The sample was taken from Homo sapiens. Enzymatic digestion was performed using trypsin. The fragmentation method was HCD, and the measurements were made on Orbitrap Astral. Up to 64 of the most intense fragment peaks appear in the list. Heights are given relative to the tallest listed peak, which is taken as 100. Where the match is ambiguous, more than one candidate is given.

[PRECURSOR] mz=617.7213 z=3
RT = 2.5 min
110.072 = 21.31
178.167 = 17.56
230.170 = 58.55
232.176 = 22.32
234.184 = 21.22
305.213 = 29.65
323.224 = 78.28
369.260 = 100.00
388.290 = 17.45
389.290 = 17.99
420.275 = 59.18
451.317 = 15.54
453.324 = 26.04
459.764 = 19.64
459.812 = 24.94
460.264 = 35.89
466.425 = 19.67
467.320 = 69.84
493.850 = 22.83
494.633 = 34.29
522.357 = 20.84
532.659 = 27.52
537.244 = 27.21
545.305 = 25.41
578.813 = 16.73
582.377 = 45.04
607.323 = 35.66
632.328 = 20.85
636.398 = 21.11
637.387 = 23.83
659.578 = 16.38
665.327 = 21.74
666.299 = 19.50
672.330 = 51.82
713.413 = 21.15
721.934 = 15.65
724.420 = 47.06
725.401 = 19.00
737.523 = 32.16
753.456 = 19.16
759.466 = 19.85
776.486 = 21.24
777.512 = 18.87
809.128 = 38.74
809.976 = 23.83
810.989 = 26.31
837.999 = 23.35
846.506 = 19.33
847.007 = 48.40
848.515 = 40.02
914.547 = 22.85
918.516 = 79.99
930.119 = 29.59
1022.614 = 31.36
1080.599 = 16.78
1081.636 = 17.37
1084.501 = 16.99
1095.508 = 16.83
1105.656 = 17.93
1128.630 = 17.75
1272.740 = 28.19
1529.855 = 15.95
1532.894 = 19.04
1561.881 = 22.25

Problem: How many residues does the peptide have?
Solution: 9 residues long.

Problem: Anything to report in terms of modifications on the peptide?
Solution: Yes. On the peptide: a TMTpro tag on the N-terminus, a TMTpro tag on K1 and a TMTpro tag on K9.

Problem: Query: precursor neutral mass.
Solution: 1850.142 Da, which is the difference m/z − 1.00728 multiplied by 3.

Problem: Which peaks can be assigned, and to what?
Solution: y(1) 451.317, y(3) 637.387, y(4) 724.420, y(6) 918.516, y(6)++ 459.764, b(1) 737.523, b(1)++ 369.260, b(3)++ 467.320, cleaved tag 305.213

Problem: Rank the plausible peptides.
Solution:
1) [+304.2071]-K[+304.2071]PVPPSEGK[+304.2071] [high]

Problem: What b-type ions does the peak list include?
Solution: b1 and b3.

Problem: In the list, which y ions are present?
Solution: y1, y3, y4 and y6.

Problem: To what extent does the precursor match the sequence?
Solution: The deviation from the calculated m/z of 617.7222 is -1.4 ppm.